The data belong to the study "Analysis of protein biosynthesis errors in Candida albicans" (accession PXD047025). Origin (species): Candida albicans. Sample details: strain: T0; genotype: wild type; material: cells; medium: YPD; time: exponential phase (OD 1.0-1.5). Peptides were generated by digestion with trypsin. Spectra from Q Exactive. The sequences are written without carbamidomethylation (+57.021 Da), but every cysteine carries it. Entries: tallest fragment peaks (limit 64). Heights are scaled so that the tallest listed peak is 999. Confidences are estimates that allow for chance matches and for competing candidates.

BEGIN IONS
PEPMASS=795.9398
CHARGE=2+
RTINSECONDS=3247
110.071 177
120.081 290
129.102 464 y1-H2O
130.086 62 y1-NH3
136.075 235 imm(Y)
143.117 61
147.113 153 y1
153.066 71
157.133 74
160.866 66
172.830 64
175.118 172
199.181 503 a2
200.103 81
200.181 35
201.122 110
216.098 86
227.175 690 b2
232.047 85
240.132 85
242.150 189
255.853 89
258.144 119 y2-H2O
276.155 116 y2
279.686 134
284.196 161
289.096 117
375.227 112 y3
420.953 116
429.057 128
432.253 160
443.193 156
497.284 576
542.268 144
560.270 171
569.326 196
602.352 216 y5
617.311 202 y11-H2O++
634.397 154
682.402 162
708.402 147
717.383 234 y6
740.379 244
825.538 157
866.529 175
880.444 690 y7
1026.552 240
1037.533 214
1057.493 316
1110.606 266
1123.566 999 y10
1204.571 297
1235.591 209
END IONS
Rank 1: LLIQSGVYDQVVEK
Posterior probability: 0.99
Mods: none | Molecular formula: C72H119N17O23 | Calculated monoisotopic mass: 1589.8665 Da | Share of listed intensity explained: 43% | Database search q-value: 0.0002 | Protein's organism: Candida albicans | Observed mass: 1589.865 Da